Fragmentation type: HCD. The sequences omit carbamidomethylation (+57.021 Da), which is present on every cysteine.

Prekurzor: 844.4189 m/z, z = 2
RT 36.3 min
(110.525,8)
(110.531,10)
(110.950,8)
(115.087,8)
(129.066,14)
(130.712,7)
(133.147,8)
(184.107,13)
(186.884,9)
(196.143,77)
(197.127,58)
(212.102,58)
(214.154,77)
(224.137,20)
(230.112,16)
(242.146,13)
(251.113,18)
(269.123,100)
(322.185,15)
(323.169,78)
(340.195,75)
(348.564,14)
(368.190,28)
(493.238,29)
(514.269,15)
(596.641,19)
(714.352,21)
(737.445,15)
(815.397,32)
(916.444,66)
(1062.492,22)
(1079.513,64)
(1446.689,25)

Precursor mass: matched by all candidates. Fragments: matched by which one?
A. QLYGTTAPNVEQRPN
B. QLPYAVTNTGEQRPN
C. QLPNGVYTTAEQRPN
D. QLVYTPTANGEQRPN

Which one? C, QLPNGVYTTAEQRPN.

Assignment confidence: 0.99
Identified fragments: internal PNG = 269.123, a2 = 214.154, y8 = 916.444, y9 = 1079.513, y2-H2O = 212.102, y7 = 815.397, b5-NH3 = 493.238, internal PNGV = 368.190, y13 = 1446.689, y9-NH3 = 1062.492, y6 = 714.352, b2-H2O = 224.137, y2 = 230.112, y4 = 514.269, b2 = 242.146